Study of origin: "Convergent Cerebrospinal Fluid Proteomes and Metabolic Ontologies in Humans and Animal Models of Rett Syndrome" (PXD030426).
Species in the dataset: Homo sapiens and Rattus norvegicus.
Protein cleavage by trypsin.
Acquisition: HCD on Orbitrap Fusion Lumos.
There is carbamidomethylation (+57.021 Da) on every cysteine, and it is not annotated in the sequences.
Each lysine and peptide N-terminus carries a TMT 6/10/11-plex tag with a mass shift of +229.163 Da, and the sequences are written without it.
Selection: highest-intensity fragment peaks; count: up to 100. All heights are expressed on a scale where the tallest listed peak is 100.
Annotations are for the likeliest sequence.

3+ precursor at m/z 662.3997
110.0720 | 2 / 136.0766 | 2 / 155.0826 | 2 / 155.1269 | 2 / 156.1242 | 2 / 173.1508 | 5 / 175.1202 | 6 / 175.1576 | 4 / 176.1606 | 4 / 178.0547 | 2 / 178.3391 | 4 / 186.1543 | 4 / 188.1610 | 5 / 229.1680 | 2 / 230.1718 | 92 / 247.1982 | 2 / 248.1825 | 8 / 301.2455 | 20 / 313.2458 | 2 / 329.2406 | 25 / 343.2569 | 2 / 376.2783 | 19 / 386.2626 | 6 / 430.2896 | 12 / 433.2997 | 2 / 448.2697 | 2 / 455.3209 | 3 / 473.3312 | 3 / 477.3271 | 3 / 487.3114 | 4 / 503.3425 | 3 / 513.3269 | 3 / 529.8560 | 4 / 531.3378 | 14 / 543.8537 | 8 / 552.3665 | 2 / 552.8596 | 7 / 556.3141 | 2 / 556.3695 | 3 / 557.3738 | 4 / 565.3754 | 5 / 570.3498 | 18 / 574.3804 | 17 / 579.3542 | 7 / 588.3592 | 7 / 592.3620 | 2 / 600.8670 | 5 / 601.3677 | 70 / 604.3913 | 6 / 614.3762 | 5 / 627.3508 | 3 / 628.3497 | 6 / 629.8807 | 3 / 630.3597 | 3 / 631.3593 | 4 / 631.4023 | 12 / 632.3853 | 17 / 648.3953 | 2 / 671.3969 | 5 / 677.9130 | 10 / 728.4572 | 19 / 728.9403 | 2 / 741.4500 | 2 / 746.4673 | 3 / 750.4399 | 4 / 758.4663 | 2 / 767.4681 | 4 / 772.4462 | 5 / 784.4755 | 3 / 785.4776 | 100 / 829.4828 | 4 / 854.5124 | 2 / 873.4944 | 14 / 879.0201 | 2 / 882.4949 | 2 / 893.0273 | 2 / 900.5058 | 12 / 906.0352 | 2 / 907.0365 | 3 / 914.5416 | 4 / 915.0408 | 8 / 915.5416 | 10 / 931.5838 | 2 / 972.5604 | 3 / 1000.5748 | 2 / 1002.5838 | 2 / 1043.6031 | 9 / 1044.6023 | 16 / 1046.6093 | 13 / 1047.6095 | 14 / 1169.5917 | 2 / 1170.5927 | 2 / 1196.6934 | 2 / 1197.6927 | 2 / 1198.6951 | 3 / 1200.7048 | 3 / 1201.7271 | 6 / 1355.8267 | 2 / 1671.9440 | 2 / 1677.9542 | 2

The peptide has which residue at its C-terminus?
The residue is lysine (K).

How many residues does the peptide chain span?
Its length is 13 residues.

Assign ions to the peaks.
{"y1 +K": 376.2783, "y2 +T": 477.3271, "y3 +P": 574.3804, "y4 +G": 631.4023, "y5 +P": 728.4572, "y6 +G": 785.4776, "b1 +V": 329.2406, "b2 +T": 430.2896, "b3 +T": 531.3378, "b4 +T": 632.3853, "b6^2 +PK": 543.8537, "b9^2 +NGP": 677.9130, "y3-H2O": 556.3695, "y6-H2O": 767.4681, "y7-NH3": 882.4949, "b3-H2O": 513.3269, "b4-H2O": 614.3762, "b7-NH3^2": 592.3620, "a1": 301.2455, "a3": 503.3425, "a4": 604.3913, "whole tag": 230.1718}

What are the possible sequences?
VTTTPKNGPGPTK (prob. 90%)

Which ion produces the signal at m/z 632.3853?
The ion b4 gives the peak at m/z 632.3853; it corresponds to the first 4 residues (VTTT), charge 1+.